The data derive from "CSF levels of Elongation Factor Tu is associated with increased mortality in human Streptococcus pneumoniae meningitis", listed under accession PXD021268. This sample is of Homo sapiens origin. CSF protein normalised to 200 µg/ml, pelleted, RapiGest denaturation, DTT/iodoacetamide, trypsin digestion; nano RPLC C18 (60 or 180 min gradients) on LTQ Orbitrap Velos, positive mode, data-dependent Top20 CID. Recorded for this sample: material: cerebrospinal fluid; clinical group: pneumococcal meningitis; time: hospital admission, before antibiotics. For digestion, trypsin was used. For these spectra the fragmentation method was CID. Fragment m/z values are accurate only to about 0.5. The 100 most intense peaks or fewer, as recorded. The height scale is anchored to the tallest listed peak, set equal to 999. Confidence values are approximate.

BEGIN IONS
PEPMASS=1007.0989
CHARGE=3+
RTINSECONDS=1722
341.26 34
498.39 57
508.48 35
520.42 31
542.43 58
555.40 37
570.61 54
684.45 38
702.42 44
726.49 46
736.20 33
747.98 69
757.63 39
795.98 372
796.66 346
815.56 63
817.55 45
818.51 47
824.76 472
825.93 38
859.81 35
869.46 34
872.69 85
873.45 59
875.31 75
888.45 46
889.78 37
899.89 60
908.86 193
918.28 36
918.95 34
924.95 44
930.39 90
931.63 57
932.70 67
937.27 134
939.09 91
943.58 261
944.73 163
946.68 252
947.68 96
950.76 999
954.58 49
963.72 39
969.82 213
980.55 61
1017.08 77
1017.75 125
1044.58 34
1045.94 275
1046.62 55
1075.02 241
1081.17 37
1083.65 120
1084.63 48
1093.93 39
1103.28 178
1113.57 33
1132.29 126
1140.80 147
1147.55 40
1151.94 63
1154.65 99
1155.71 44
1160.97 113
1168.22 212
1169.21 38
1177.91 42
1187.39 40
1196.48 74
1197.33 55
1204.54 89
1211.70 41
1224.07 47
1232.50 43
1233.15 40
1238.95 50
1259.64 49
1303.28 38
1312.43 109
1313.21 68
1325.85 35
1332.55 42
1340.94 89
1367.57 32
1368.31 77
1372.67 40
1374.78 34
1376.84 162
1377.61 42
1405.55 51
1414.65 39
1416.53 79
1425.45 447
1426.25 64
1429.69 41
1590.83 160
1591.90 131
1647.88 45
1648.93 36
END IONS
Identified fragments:
  498.39 y(4)
  726.49 y(6) +VE
  946.68 y(8) +GY
  1083.65 y(9) +H
  1154.65 y(10) +A
  1590.83 y(14)
  795.98 y(14)^2
  908.86 y(16)^2 +PK
  1017.08 y(18)^2 +GC[+57.0215]
  1132.29 y(20)^2 +DD
  1312.43 y(23)^2 +C[+57.0215]EA
  1376.84 y(24)^2 +E
  1425.45 y(25)^2 +P
  950.76 y(25)^3
  1044.58 b(9)
  1204.54 b(10) +C[+57.0215]
  1429.69 b(12) +PK
  1147.55 b(20)^2
  947.68 y(8)+i
  1084.63 y(9)+i
  1155.71 y(10)+i
  1591.90 y(14)+i
Candidate peptides:
1) [+57.0215]-LPEC[+57.0215]EADDGC[+57.0215]PKPPEIAHGYVEHSVR | 40%
2) LPEC[+57.0215]EADDGC[+57.0215]PK[+57.0215]PPEIAHGYVEHSVR | 10%
3) LPEC[+57.0215]EADD[+57.0215]GC[+57.0215]PKPPEIAHGYVEHSVR | 10%
4) LPEC[+57.0215]EADDGC[+57.0215]PKPPEIAH[+57.0215]GYVEHSVR | 5%
The site of the modification is ambiguous.